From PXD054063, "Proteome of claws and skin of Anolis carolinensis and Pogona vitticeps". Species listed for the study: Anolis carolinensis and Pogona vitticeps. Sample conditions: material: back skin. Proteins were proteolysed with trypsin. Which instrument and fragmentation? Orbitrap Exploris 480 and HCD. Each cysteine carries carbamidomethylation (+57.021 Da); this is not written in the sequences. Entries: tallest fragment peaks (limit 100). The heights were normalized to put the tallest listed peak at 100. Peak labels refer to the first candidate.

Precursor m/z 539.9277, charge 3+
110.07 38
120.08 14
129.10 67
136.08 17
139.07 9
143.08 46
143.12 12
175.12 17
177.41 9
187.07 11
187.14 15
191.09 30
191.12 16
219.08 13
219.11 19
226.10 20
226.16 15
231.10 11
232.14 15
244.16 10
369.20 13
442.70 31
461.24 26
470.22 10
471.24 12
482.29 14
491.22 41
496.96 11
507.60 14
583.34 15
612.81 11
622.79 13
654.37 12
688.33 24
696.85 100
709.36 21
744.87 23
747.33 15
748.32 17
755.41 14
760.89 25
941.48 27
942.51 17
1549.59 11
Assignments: 175.12 = y1; 232.14 = y2; 369.20 = y3; 482.29 = y4; 583.34 = y5; 654.37 = y6; 755.41 = y7; 941.48 = y9; 471.24 = y9^2+; 219.08 = b2; 191.09 = a2; 110.07 = Imm-H
Shortlist:
  SMEVTEGETATLHGR, 0.99
Mods: none
Formula: C65H108N20O26S
Calculated mass: 1616.7464 Da
Precursor error: +9.2 ppm
Explained intensity: 24%
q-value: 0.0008
Source protein: Obscurin isoform X1 (OBSCN, A0ABM5GMK9)
Organism: Pogona vitticeps
Residues whose order the peaks leave open: S1-M2, E3-E6, G7-E8